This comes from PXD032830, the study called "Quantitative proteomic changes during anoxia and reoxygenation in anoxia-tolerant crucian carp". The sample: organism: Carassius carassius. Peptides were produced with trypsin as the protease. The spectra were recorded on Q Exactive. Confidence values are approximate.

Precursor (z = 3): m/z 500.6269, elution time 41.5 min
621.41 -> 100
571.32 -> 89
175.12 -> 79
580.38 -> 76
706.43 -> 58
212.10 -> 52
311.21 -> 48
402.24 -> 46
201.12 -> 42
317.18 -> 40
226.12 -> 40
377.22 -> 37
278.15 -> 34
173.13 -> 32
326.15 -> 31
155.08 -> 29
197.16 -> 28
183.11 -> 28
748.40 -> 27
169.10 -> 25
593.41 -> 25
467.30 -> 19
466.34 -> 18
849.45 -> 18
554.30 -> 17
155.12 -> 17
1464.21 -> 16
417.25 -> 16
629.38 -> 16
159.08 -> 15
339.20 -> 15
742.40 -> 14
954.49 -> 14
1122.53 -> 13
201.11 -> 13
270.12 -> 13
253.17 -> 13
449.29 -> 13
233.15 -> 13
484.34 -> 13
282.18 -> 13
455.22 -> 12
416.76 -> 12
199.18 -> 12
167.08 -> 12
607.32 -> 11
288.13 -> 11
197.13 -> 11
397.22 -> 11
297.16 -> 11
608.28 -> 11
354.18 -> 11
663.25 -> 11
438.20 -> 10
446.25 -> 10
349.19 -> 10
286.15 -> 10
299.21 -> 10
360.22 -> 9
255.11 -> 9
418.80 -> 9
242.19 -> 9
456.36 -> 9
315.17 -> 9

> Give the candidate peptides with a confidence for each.
KLGPALATGNTVVMK
Match probability: 99%

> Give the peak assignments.
580.38 is b6, 377.22 is y3, 278.15 is y2, 748.40 is y7, 467.30 is b5, 849.45 is y8, 449.29 is b5-H2O, 282.18 is b3-NH3, 299.21 is b3, 242.19 is b2